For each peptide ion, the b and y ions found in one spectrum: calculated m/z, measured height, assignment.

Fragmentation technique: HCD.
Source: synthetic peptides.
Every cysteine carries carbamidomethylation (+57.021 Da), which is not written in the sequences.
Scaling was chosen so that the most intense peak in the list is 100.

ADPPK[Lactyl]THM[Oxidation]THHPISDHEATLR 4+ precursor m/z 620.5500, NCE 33
<pre>
pic 569.796 intensité 100 (y10^2)
pic 1138.585 intensité 82 (y10)
pic 460.288 intensité 59 (y4)
pic 589.330 intensité 49 (y5)
pic 928.448 intensité 40 (y8)
pic 638.326 intensité 33 (y11^2)
pic 726.389 intensité 27 (y6)
pic 363.698 intensité 25 (y6^2)
pic 175.119 intensité 16 (y1)
pic 633.636 intensité 14 (y16^3)
pic 389.251 intensité 14 (y3)
pic 464.728 intensité 13 (y8^2)
pic 949.950 intensité 12 (y16^2)
pic 1041.532 intensité 10 (y9)
pic 425.886 intensité 8 (y11^3)
pic 521.270 intensité 7 (y9^2)
pic 841.416 intensité 7 (y7)
pic 554.267 intensité 5 (y14^3)
pic 421.212 intensité 5 (y7^2)
pic 830.897 intensité 5 (y14^2)
pic 757.379 intensité 5 (y13^2)
pic 471.573 intensité 4 (y12^3)
pic 706.855 intensité 3 (y12^2)
pic 1275.644 intensité 3 (y11)
pic 380.200 intensité 3 (y10^3)
pic 599.953 intensité 3 (y15^3)
pic 288.203 intensité 3 (y2)
pic 899.426 intensité 3 (y15^2)
pic 505.255 intensité 2 (y13^3)
pic 195.129 intensité 1 (y3^2)
</pre>

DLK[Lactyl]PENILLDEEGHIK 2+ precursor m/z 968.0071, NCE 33
<pre>
pic 1506.780 intensité 100 (y13)
pic 429.234 intensité 69 (b3)
pic 1053.557 intensité 53 (y9)
pic 940.473 intensité 39 (y8)
pic 827.389 intensité 34 (y7)
pic 712.362 intensité 25 (y6)
pic 454.277 intensité 23 (y4)
pic 1280.684 intensité 19 (y11)
pic 229.118 intensité 18 (b2)
pic 583.320 intensité 15 (y5)
pic 1166.642 intensité 12 (y10)
pic 397.256 intensité 12 (y3)
pic 1409.727 intensité 8 (y12)
pic 753.894 intensité 8 (y13^2)
pic 260.197 intensité 5 (y2)
pic 147.113 intensité 5 (y1)
pic 853.952 intensité 5 (y14^2)
pic 882.457 intensité 2 (b7)
</pre>

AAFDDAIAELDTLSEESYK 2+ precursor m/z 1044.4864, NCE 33
<pre>
pic 1384.648 intensité 100 (y12)
pic 742.325 intensité 46 (y6)
pic 1313.611 intensité 37 (y11)
pic 1497.732 intensité 36 (y13)
pic 1184.568 intensité 31 (y10)
pic 1071.484 intensité 31 (y9)
pic 956.457 intensité 27 (y8)
pic 397.208 intensité 22 (y3)
pic 526.251 intensité 21 (y4)
pic 1568.769 intensité 18 (y14)
pic 655.293 intensité 18 (y5)
pic 147.113 intensité 12 (y1)
pic 520.204 intensité 11 (b5)
pic 855.409 intensité 10 (y7)
pic 310.176 intensité 9 (y2)
pic 143.081 intensité 8 (b2)
pic 591.241 intensité 8 (b6)
pic 1683.796 intensité 8 (y15)
pic 704.325 intensité 7 (b7)
pic 290.150 intensité 5 (b3)
</pre>

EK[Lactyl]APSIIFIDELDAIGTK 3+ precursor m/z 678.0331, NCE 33
<pre>
pic 961.484 intensité 100 (y9)
pic 698.372 intensité 64 (b6)
pic 811.456 intensité 47 (b7)
pic 305.182 intensité 47 (y3)
pic 1074.568 intensité 34 (y10)
pic 401.203 intensité 33 (b3)
pic 604.330 intensité 33 (y6)
pic 489.303 intensité 28 (y5)
pic 717.414 intensité 27 (y7)
pic 846.457 intensité 27 (y8)
pic 418.266 intensité 23 (y4)
pic 1221.636 intensité 21 (y11)
pic 330.166 intensité 16 (b2)
pic 958.524 intensité 12 (b8)
pic 147.113 intensité 10 (y1)
pic 585.288 intensité 9 (b5)
pic 406.232 intensité 9 (b7^2)
pic 248.160 intensité 7 (y2)
pic 479.766 intensité 4 (b8^2)
pic 498.256 intensité 2 (b4)
pic 1071.609 intensité 1 (b9)
pic 1334.720 intensité 1 (y12)
</pre>